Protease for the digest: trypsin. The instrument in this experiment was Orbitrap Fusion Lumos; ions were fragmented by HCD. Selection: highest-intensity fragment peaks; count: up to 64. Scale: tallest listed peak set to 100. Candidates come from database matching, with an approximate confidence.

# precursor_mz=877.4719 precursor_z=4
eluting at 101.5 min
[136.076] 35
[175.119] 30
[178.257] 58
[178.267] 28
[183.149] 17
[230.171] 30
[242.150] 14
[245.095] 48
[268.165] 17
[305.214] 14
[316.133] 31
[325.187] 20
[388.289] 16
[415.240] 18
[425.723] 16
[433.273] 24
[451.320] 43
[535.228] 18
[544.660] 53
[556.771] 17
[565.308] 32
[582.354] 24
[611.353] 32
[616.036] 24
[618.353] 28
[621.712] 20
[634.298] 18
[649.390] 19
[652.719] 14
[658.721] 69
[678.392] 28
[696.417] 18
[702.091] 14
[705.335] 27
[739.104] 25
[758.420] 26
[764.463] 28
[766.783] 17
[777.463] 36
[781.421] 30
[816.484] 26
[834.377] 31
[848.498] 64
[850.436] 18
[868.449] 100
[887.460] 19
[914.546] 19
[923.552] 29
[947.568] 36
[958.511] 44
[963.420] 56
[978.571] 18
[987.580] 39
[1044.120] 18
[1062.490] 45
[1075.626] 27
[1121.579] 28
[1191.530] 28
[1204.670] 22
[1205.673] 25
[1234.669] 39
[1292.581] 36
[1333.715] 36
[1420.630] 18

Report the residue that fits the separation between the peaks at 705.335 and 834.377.
Here the gap is 129.042, a match for glutamate (E) with its residue mass of 129.043.

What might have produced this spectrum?
[TMTpro]-K[TMTpro]K[TMTpro]MESDLTQLQTEVEEAVQECR, probability 99%

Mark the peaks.
175.119 y1+
305.214 cleaved tag
535.228 y4+
544.660 b6+++
582.354 b7+++
616.036 b8+++
634.298 y5+
658.721 b9+++
696.417 b10+++
705.335 y6+
739.104 b11+++
816.484 b6++
834.377 y7+
914.546 b8-H2O++
923.552 b8++
963.420 y8+
978.571 b9-H2O++
987.580 b9++
1044.120 b10++
1062.490 y9+
1191.530 y10+
1292.581 y11+
1420.630 y12+

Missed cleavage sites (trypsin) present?
The count is 2, after K1 and K2.